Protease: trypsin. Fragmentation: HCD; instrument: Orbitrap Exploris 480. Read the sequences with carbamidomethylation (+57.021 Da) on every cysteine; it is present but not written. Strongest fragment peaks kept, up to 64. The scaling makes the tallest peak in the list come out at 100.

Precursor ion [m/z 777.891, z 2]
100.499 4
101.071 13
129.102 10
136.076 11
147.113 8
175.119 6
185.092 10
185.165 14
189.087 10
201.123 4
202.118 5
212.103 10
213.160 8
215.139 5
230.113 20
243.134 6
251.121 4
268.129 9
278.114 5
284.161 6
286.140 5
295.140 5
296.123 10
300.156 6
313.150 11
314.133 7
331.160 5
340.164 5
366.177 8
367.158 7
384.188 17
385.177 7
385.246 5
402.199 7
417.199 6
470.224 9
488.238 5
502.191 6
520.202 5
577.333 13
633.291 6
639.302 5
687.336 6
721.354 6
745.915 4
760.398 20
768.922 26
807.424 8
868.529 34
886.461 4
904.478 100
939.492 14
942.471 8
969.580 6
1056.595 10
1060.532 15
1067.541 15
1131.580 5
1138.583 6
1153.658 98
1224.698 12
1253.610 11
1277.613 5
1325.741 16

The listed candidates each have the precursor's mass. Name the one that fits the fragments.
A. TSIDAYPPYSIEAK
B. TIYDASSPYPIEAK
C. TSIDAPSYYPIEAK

Option A, TSIDAYPPYSIEAK. Matches (b and y ions) = 9 for A, 3 for B and 7 for C.

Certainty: 99%
Ion assignments:
m/z 147.113: y1+
m/z 807.424: y7+
m/z 904.478: y8+
m/z 1067.541: y9+
m/z 1138.583: y10+
m/z 1253.610: y11+
m/z 189.087: b2+
m/z 417.199: b4+
m/z 488.238: b5+
m/z 129.102: y1-H2O+
m/z 201.123: y2-NH3+
m/z 886.461: y8-H2O+
m/z 284.161: b3-H2O+
m/z 470.224: b5-H2O+
m/z 633.291: b6-H2O+
m/z 300.156: internal IDA
m/z 687.336: internal PPYSIE
m/z 136.076: imm(Y)
Another precursor seems to contribute: QTTAPSTPEILLQR, charge 2, m/z 777.93; its peaks: y1+ 175.119, b2+ 230.113, b3+ 331.160, b4+ 402.199, y7+ 868.529, y10+ 1153.658, y11+ 1224.698, y12+ 1325.741